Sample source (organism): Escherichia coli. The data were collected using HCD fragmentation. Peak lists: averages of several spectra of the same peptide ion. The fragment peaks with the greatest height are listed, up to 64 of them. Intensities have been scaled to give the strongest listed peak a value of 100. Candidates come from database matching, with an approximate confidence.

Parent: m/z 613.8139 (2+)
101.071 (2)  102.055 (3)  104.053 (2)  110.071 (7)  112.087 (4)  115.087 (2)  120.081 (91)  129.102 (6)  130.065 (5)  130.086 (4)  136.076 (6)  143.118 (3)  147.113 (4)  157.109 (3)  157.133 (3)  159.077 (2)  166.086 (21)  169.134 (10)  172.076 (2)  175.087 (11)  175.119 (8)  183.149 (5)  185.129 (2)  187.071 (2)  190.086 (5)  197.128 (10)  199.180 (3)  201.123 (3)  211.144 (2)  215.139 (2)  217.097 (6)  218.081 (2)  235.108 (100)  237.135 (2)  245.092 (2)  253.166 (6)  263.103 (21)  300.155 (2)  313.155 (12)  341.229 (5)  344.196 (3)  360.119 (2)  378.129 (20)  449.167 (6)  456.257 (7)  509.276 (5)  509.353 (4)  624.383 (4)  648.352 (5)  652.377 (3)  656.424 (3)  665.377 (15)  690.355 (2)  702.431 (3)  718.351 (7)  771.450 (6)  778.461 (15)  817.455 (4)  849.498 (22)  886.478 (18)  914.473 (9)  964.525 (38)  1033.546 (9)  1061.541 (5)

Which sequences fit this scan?
DFDAIRPVFF
Probability correct: 0.99
Other possibilities: nothing close

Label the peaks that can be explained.
| m/z | ion |
|---|---|
| 166.09 | y1 |
| 313.16 | y2 |
| 509.28 | y4 |
| 665.38 | y5 |
| 778.46 | y6 |
| 849.50 | y7 |
| 964.53 | y8 |
| 263.10 | b2 |
| 378.13 | b3 |
| 449.17 | b4 |
| 718.35 | b6 |
| 914.47 | b8 |
| 1061.54 | b9 |
| 648.35 | y5-NH3 |
| 245.09 | b2-H2O |
| 360.12 | b3-H2O |
| 235.11 | a2 |
| 690.36 | a6 |
| 886.48 | a8 |
| 1033.55 | a9 |
| 157.13 | internal-AI-CO |
| 159.08 | internal-DA-CO |
| 169.13 | internal-PV-CO |
| 185.13 | internal-AI |
| 187.07 | internal-DA |
| 197.13 | internal-PV |
| 300.16 | internal-DAI |
| 341.23 | internal-AIR |
| 344.20 | internal-PVF |
| 456.26 | internal-DAIR |
| 112.09 | immonium R-NH3 |
| 120.08 | immonium F |

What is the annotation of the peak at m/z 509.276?
The peak at m/z 509.276 comes from y4, that is, the last 4 residues (PVFF), charge 1+.

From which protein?
Aspartate-semialdehyde dehydrogenase (asd, P0A9Q9), residues 26 to 35.

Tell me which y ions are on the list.
y1, y2, y4, y5, y6, y7 and y8.

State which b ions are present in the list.
b2, b3, b4, b6, b8 and b9.